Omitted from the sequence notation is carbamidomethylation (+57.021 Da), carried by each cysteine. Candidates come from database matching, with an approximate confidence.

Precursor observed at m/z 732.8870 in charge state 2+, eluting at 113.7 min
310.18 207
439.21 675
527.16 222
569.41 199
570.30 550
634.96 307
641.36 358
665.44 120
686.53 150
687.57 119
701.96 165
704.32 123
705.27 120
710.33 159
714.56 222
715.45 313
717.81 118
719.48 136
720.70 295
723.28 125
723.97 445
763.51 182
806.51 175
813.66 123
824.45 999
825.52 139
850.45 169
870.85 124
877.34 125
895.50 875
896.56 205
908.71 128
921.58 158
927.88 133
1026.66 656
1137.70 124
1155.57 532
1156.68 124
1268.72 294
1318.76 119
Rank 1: (+26.02)-VAIEMASPLGWHK
Assignment confidence: 0.90
PTMs: an acetaldehyde adduct on the N-terminus; Calculated mass: 1463.7595 Da; Explained intensity: 68%; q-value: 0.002; Precursor neutral mass: 1463.759 Da; Order taken from the database: V1-A2, S7-L9, G10-H12
Fragment matches: 310.18 (b3) | 439.21 (b4) | 527.16 (y4) | 569.41 (y10-H2O++) | 570.30 (b5) | 634.96 (y11++) | 641.36 (b6) | 710.33 (b7-H2O) | 723.97 (parent-H2O++) | 806.51 (y7-H2O) | 824.45 (y7) | 895.50 (y8) | 896.56 (y8 isotope) | 1026.66 (y9) | 1155.57 (y10) | 1156.68 (y10 isotope) | 1268.72 (y11) | 1318.76 (b12)

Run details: Derived from Staphylococcus aureus subsp. aureus str. Newman. Experimental condition: strain: Newman; material: cells; medium: chemically defined medium without methionine; treatment: methionine addition after methionine deprivation; dose: 10 mM methionine; time: 240 min after methionine addition; method: Orbitrap Elite, label-free. The digesting enzyme was trypsin. Fragmentation by CID. Fragment tolerance: 0.5 m/z.